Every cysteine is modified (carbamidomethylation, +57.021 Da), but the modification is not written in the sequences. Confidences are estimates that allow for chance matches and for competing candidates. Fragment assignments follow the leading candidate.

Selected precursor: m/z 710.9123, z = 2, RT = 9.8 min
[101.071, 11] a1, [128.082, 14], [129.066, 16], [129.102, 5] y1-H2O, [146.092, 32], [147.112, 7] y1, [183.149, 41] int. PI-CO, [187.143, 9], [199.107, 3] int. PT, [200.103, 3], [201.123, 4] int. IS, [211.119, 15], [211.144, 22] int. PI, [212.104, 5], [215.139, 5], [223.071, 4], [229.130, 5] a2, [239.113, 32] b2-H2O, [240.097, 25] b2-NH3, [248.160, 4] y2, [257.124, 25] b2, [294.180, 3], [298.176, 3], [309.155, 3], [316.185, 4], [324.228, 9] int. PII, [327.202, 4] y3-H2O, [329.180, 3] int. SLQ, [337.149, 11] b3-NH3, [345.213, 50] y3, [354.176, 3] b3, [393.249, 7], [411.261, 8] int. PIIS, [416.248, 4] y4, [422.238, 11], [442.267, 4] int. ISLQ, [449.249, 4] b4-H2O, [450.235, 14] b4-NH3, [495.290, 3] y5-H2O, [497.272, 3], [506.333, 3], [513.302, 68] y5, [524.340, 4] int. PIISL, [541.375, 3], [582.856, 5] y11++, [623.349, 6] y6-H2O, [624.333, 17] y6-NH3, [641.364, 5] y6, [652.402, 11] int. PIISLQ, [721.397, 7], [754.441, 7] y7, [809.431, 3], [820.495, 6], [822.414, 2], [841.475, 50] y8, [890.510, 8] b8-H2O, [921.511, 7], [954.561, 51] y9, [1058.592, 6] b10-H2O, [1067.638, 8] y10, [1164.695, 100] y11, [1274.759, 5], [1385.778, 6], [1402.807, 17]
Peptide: QQPIISLQPAPTK (99%)
PTMs: none
Theoretical neutral mass: 1419.8086 Da
Mass error: +1.0 ppm
Cleavages seen: 11 of 12
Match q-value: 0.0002
Observed mass: 1419.810 Da
Order taken from the database: none

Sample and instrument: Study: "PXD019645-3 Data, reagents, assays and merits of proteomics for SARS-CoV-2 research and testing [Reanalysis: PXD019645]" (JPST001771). Recorded for this sample: material: cells. Digestion: trypsin. Mass spectrometer used: Orbitrap Fusion Lumos.